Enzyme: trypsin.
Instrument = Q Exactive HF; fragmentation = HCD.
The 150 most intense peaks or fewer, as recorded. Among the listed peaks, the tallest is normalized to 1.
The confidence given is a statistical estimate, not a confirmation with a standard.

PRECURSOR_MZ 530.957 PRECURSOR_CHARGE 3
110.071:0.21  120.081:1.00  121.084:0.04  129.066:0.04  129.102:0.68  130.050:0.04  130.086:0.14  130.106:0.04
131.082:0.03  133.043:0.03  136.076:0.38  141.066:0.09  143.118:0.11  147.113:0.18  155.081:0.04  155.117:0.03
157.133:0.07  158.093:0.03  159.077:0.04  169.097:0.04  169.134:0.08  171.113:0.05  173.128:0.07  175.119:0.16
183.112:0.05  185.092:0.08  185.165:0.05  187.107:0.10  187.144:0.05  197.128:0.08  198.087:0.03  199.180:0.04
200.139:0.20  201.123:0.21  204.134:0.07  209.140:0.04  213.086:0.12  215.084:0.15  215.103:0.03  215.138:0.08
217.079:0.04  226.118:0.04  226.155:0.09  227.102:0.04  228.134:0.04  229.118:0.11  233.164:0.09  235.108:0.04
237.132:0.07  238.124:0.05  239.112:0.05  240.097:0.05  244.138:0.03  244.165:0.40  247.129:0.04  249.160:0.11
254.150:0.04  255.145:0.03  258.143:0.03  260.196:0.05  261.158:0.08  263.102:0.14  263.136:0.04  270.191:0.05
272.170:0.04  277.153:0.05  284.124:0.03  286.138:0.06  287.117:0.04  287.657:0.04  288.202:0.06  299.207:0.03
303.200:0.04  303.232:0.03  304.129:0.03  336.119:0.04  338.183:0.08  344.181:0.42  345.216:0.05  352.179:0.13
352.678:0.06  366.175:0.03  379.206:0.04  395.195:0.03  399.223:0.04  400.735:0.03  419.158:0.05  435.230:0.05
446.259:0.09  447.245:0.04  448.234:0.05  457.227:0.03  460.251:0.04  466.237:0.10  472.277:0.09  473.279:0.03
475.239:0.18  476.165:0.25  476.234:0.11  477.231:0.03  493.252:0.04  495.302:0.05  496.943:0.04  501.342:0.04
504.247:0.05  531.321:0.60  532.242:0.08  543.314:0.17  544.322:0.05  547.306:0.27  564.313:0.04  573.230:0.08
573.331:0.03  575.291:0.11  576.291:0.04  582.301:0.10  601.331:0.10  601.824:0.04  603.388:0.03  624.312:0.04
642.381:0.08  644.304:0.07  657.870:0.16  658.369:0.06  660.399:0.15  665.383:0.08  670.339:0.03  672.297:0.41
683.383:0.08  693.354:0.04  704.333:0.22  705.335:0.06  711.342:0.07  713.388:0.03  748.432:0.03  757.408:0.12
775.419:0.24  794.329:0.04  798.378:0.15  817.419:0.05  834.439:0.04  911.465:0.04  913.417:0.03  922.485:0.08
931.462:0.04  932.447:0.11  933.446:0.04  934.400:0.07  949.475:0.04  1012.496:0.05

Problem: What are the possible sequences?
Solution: QQVHVELDVAKPDL (0.99)

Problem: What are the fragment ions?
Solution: 110.071 (imm(H)), 229.118 (y2-H2O), 238.124 (b4-H2O 2+), 239.112 (b2-H2O), 240.097 (b2-NH3), 247.129 (y2), 286.138 (internal DVA), 287.657 (b5-H2O 2+), 299.207 (internal VAK), 338.183 (b3-H2O), 344.181 (y3), 352.179 (b6-H2O 2+), 352.678 (b6-H2O 2+ isotope), 366.175 (internal HVE), 379.206 (y7 2+), 399.223 (internal LDVA), 457.227 (internal VELD), 466.237 (b8-H2O 2+), 472.277 (y4), 473.279 (y4 isotope), 475.239 (b8 2+), 493.252 (b4), 543.314 (y5), 544.322 (y5 isotope), 575.291 (b5-NH3), 576.291 (b5-NH3 isotope), 642.381 (y6), 704.333 (b6-NH3), 705.335 (b6-NH3 isotope), 757.408 (y7), 817.419 (b7-NH3), 834.439 (b7), 931.462 (b8-H2O), 932.447 (b8-NH3), 933.446 (b8-NH3 isotope), 949.475 (b8)

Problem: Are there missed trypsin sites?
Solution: Count: 0.